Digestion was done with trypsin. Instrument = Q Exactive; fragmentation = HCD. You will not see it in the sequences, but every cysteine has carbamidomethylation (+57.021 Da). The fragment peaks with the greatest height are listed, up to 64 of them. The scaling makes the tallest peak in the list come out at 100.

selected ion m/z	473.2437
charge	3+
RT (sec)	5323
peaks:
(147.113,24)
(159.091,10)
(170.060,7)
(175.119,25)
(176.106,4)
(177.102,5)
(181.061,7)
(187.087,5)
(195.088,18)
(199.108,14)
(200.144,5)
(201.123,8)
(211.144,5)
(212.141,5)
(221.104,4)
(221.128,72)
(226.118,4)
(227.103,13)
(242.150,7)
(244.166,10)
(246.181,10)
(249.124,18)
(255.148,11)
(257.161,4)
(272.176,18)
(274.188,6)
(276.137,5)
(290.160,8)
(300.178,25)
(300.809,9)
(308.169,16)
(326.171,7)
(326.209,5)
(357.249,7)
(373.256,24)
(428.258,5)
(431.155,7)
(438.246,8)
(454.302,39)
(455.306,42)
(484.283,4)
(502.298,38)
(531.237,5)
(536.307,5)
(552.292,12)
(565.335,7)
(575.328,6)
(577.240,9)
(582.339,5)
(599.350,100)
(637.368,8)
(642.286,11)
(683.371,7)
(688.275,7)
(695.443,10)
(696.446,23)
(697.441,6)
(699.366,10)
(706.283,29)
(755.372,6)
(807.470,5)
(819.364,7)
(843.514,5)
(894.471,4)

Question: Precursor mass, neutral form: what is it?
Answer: With 1.00728 as the proton mass, (m/z − 1.00728) × 3 = 1416.709 Da.

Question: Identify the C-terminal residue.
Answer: Residue: arginine (R).

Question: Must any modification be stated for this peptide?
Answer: Yes, it has oxidation on M2.

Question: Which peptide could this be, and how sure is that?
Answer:
#1 KM[Oxidation]WDELPEVVR, almost certain

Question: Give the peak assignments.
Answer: imm W 159.091; y1 175.119; b2-CH4SO 212.141; y2-NH3 257.161; y2 274.188; b2 276.137; y5++ 300.178; internal-PEV 326.171; y3 373.256; internal-WDE 431.155; y4-H2O 484.283; y4 502.298; b4 577.240; y5 599.350; b5-CH4SO 642.286; b5-H2O 688.275; b5 706.283; b6-CH4SO 755.372; b6 819.364
Apparently also in the isolation window: HGIPFFVK [z=2] - y1 147.113; b2 195.088; y2 246.181; b3 308.169; b5 552.292; y5 637.368; y7 807.470